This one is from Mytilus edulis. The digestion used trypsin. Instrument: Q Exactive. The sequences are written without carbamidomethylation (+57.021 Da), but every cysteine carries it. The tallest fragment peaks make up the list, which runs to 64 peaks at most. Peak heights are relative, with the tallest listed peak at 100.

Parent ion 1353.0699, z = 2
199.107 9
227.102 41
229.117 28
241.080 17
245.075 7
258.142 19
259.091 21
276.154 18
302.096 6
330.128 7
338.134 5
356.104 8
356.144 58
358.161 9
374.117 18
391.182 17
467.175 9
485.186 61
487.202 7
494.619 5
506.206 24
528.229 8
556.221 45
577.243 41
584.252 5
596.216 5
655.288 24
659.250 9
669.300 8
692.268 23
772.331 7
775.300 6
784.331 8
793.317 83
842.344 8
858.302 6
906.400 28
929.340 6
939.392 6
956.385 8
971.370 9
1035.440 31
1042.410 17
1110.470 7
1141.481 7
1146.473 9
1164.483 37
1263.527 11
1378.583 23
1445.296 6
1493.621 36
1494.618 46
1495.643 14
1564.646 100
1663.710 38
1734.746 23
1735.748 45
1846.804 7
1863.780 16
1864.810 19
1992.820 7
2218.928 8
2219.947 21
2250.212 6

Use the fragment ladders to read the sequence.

The 2+ precursor at m/z 1353.0699 corresponds to a neutral mass of 2704.125 Da.

y fragments, read from the C-terminus, starting with one water and one proton (19.018):
y2 276.154: +257.136 = a gap that fits A + W, or E + K, or R + T (order open)
y3 391.182: +115.028 = D
y4 506.206: +115.024 = D
y5 577.243: +71.037 = A
y6 692.268: +115.025 = D
y7 793.317: +101.049 = T
y8 906.400: +113.083 = L/I
y9 1035.440: +129.040 = E
y10 1164.483: +129.043 = E
y12 1378.583: +214.100 = a gap that fits D + V (order open)
y13 1493.621: +115.038 = D
y14 1564.646: +71.025 = A
y15 1663.710: +99.064 = V
y16 1734.746: +71.036 = A
y17 1863.780: +129.034 = E
y18 1992.820: +129.040 = E
y20 2218.928: +226.108 = a gap that fits E + P (order open)
The last y ion falls 486.20 short of MH+, which corresponds to a stretch of undetermined residues

b series, reading in from the N-terminus, initial value a proton (1.007):
b2 229.117: +228.110 = a gap that fits D + L/I, or E + V, or M + P (order open)
b3 358.161: +129.044 = E
b4 487.202: +129.041 = E
b5 584.252: +97.050 = P
b7 842.344: +258.092 = possibly E + E
b8 971.370: +129.026 = E
b9 1042.410: +71.040 = A
b10 1141.481: +99.071 = V

The complement of y 1992.820 lies 129.07 from b 584.252: E

Together the steps give {228.110}EEPEEEAVAD{214.100}EELTDADD{257.136}, with each open stretch written as its mass. Any L could be I.

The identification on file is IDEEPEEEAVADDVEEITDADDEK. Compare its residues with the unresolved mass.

The gap of 228.110 is ID, calculated 228.111.
The gap of 214.100 is DV, calculated 214.095.
The gap of 257.136 is EK, calculated 257.138.
Whole peptide: calculated 2704.125 Da, measured 2704.125.

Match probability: 0.99
Annotation:
* 199.107 = EP-CO internal
* 227.102 = EP internal
* 229.117 = b2
* 241.080 = EE-H2O internal
* 245.075 = DE internal
* 258.142 = y2-H2O
* 259.091 = EE internal
* 276.154 = y2
* 302.096 = ADD internal
* 330.128 = EEA internal
* 338.134 = EEP-H2O internal
* 356.104 = DEE-H2O internal
* 356.144 = EEP internal
* 358.161 = b3
* 374.117 = DEE internal
* 391.182 = y3
* 485.186 = EEPE internal
* 487.202 = b4
* 506.206 = y4
* 556.221 = PEEEA internal
* 577.243 = y5
* 584.252 = b5
* 655.288 = PEEEAV internal
* 692.268 = y6
* 775.300 = y7-H2O
* 793.317 = y7
* 842.344 = b7
* 906.400 = y8
* 971.370 = b8
* 1035.440 = y9
* 1042.410 = b9
* 1141.481 = b10
* 1146.473 = y10-H2O
* 1164.483 = y10
* 1378.583 = y12
* 1493.621 = y13
* 1494.618 = y13 M+1
* 1564.646 = y14
* 1663.710 = y15
* 1734.746 = y16
* 1735.748 = y16 M+1
* 1863.780 = y17
* 1992.820 = y18
* 2218.928 = y20
* 2219.947 = y20 M+1